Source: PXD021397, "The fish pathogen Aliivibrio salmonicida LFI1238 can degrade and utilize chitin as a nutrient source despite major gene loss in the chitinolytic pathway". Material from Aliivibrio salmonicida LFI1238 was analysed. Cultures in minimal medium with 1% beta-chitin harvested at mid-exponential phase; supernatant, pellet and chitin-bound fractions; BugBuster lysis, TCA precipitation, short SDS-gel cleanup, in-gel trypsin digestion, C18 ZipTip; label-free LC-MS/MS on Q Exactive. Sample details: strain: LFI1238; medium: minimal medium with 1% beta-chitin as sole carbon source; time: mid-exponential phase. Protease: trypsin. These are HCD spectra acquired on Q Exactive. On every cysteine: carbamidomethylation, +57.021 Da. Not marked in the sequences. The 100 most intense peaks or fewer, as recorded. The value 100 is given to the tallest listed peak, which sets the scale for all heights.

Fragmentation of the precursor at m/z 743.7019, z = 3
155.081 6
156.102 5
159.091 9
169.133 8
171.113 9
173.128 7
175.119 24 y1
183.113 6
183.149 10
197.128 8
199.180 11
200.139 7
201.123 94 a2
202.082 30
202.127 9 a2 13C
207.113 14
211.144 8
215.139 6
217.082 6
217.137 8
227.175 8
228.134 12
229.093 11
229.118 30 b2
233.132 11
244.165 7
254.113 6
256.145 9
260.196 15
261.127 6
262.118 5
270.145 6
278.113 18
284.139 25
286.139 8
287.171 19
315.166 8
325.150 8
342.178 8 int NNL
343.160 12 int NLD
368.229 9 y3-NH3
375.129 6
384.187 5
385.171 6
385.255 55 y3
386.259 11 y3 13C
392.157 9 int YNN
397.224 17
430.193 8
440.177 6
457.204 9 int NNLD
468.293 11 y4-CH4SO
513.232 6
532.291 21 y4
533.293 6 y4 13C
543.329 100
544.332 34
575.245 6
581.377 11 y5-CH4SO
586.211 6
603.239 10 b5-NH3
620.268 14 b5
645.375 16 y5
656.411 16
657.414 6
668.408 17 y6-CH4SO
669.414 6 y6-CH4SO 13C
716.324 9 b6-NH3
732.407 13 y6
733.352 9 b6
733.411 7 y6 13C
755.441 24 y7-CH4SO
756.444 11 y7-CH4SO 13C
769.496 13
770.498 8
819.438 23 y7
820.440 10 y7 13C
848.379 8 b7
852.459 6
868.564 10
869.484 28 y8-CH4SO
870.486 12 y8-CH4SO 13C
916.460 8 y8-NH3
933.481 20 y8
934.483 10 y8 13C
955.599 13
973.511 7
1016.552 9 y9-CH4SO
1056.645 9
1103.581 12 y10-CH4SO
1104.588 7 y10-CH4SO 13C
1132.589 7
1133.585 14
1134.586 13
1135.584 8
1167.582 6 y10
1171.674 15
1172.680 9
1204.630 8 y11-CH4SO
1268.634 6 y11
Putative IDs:
1. DIYNNLDITSFNSSLM[Oxidation]PLR [firm, 99%]
PTMs: oxidation on M16
Elemental formula: C97H153N25O33S
Calculated mass: 2228.0783 Da
Precursor mass error: +2.5 ppm
Explained intensity: 47%
Source protein: Putative exported protein (VSAL_I0032, B6ENY5)
Organism: Aliivibrio salmonicida
Order not shown by the fragments: D1-I2, Y3-N5, S10-F11, P17-L18